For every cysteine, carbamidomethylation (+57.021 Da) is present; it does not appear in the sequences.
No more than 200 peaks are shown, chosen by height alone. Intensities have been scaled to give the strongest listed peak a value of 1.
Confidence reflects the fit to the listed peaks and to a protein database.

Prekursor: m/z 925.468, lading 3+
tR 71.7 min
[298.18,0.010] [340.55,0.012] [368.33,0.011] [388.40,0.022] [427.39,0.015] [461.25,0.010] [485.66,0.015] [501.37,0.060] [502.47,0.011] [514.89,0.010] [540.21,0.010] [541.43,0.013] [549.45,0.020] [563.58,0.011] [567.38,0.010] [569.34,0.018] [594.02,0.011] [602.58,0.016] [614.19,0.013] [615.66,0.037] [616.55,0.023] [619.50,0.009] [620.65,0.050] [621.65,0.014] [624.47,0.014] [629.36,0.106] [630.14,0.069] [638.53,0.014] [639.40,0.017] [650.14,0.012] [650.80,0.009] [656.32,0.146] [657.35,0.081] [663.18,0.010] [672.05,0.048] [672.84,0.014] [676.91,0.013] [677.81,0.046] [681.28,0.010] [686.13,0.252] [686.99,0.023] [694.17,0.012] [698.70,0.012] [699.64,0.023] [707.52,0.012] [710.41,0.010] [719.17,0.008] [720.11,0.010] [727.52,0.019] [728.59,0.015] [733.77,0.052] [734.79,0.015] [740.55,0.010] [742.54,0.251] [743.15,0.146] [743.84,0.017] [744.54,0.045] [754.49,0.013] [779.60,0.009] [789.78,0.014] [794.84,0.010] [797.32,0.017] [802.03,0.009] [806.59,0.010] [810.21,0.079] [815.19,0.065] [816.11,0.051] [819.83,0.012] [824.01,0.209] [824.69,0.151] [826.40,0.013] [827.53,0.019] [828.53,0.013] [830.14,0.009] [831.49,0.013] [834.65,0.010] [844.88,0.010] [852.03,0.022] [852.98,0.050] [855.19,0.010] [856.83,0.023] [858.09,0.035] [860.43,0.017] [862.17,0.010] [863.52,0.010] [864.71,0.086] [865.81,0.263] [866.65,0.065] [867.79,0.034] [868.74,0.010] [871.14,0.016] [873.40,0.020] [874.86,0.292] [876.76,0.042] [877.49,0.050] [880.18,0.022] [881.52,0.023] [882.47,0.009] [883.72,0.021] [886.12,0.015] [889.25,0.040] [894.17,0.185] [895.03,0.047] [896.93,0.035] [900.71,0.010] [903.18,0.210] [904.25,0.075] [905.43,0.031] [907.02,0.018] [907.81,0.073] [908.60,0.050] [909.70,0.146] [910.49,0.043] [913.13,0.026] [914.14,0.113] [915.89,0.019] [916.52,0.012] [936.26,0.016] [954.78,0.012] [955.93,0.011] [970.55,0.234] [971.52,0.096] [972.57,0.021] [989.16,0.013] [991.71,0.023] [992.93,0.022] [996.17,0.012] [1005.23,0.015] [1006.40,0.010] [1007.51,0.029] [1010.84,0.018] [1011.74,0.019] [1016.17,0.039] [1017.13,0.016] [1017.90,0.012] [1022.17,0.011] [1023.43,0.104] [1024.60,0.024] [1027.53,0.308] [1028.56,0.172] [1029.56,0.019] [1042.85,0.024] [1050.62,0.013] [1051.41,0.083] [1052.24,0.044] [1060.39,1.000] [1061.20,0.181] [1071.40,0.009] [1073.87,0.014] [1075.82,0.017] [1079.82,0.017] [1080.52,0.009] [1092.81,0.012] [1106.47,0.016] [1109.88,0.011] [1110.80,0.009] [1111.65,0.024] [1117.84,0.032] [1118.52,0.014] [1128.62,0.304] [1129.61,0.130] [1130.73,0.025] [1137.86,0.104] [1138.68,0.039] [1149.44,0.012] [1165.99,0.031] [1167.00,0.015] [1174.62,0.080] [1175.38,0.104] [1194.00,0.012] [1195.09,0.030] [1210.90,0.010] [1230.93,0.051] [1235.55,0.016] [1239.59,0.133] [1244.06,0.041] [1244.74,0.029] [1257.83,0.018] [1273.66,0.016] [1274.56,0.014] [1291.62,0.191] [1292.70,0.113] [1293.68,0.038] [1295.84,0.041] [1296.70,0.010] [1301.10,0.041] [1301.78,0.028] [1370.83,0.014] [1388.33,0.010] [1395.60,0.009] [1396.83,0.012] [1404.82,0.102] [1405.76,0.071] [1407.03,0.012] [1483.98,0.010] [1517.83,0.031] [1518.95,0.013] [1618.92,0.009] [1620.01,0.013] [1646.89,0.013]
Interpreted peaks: 388.40 (y3 +VNR), 501.37 (y4 +I), 744.54 (y6 +QD), 970.55 (y8 +PE), 1027.53 (y9 +G), 1128.62 (y10 +T), 1291.62 (y11 +Y), 1404.82 (y12 +L), 1517.83 (y13 +I), 1060.39 (y18^2), 1174.62 (y20^2 +ND), 1295.84 (y22^2 +LE), 656.32 (b6), 1023.43 (b9 +PNR), 629.36 (b11^2 +PH), 686.13 (b12^2 +I), 742.54 (b13^2 +L), 824.01 (b14^2 +Y), 874.86 (b15^2 +T), 903.18 (b16^2 +G), 1016.17 (b18^2 +PE), 1137.86 (b20^2 +QD), 1111.65 (y10-17), 894.17 (b16-18^2), 1239.59 (b11-18 or y21^2), 502.47 (y4 isotope), 657.35 (b6 isotope), 971.52 (y8 isotope), 1024.60 (b9 isotope), 1028.56 (y9 isotope), 1129.61 (y10 isotope), 1292.70 (y11 isotope), 1405.76 (y12 isotope), 1518.95 (y13 isotope)
Likeliest peptide: SPLENDPNRPHILYTGPEQDIVNR
Estimated probability: 99%
Lower-ranked matches: none found
PTMs: none
Calculated monoisotopic mass: 2773.3784 Da
Explained intensity: 53%
Bonds covered: 13 of 23
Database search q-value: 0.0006
Species: Saccharomyces cerevisiae
Neutral mass: 2773.382 Da
Residues the ladder does not order: S1-P2, L3-E4, N5-D6, P7-R9, P10-H11, P17-E18, Q19-D20, V22-R24

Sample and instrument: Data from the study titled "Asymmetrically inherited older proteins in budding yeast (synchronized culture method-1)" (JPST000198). Sample organism: Saccharomyces cerevisiae. Sample conditions: material: mother cells; treatment: alpha-factor synchronization; time: one cell cycle after G1 release; fraction: fraction 5. Digested with trypsin. Measured on LTQ Orbitrap. Fragment m/z values are accurate only to about 0.5.